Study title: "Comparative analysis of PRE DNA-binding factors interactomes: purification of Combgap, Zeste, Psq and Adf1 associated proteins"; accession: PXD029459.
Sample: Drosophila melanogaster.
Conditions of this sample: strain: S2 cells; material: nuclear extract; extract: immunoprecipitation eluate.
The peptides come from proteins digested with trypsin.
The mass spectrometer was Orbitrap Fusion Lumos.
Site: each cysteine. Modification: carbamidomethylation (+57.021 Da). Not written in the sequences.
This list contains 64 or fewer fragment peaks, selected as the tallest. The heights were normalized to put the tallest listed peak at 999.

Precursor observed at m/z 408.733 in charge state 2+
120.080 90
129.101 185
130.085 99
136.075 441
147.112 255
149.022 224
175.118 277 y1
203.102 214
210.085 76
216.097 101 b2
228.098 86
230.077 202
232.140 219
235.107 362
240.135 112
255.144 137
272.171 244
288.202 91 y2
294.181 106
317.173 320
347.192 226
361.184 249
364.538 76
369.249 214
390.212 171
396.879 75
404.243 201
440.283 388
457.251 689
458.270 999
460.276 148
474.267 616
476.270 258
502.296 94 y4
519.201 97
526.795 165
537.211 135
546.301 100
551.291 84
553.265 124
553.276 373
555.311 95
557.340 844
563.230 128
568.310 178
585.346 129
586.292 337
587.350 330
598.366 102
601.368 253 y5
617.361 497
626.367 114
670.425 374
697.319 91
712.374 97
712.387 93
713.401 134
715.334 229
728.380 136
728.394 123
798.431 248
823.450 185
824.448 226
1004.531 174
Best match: SQVDVLR
How sure: 85%
Alternatives: none
Calculated monoisotopic mass: 815.4501 Da | Share of listed intensity explained: 6% | Cleavages seen: 4 of 6 | Taxon: Drosophila melanogaster | Residues whose order the peaks leave open: S1-Q2, D4-V5